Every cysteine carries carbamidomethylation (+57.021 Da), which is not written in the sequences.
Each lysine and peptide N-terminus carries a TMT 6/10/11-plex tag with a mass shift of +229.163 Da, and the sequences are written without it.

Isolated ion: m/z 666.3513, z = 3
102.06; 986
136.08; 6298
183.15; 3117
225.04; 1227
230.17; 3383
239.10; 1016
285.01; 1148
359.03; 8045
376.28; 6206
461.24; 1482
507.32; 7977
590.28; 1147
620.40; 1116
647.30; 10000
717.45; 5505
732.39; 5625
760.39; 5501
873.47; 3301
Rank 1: ACEGLLYDEPLMK, probability 99%
PTMs: only the fixed ones
Calculated monoisotopic mass: 1996.0415 Da
Error: -4.7 ppm
Backbone bonds with an ion: 9 of 12
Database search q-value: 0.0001
Residues whose order the peaks leave open: A1-C2, Y7-E9
Matched peaks:
| m/z | ion |
|---|---|
| 647.30 | b(4)+ |
| 507.32 | y(2)+ |
| 136.08 | imm. Y |
| 376.28 | y(1)+ |
| 732.39 | a(5)+ |
| 717.45 | y(4)+ |
| 760.39 | b(5)+ |
| 230.17 | cleaved tag |
| 873.47 | b(6)+ |
| 461.24 | b(2)+ |
| 590.28 | b(3)+ |
| 620.40 | y(3)+ |
| 102.06 | imm. E |

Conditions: organism=Danio rerio. Proteins were digested with trypsin. Instrument = Q Exactive.